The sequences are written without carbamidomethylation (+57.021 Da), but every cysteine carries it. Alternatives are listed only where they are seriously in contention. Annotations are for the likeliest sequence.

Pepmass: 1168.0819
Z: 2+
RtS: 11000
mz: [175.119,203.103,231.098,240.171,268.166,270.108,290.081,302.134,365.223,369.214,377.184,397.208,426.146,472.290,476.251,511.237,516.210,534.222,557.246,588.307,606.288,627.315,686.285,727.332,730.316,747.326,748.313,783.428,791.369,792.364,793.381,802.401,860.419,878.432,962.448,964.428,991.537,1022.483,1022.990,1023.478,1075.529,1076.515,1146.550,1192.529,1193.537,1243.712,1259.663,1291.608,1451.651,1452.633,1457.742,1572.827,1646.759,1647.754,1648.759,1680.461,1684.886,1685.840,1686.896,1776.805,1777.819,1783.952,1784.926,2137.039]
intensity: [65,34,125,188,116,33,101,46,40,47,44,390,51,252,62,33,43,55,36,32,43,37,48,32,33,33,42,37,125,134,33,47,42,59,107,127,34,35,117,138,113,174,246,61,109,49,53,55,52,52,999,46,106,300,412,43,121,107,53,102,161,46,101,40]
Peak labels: y1 175.119; a2 203.103; b2 231.098; b3 302.134; int(YVN) 377.184; y4 472.290; b5-H2O 534.222; b7-H2O 747.326; b7-NH3 748.313; y7 802.401; b8-H2O 860.419; b8 878.432; y8 962.448; y9 1075.529; b10 1076.515; y10 1146.550; y11 1259.663; y13 1457.742; y15 1684.886; y16 1783.952
Best match: TEASYVNLPTIALCNTDSPLR - 0.99
Mods: only the fixed ones
Theoretical neutral mass: 2334.1526 Da
Backbone bonds with an ion: 12 of 20
Precursor neutral mass: 2334.149 Da
Order not shown by the fragments: T1-E2, S4-Y5, N7-L8, P9-T10, N15-D17, S18-L20

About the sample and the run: The sample under study is from Homo sapiens. Sample details: material: colon mucosa biopsy (sigmoid); clinical group: ulcerative colitis (non-inflamed tissue); method: nanoLC C18, Q Exactive Plus, positive DDA, label-free. Dissociation method: HCD.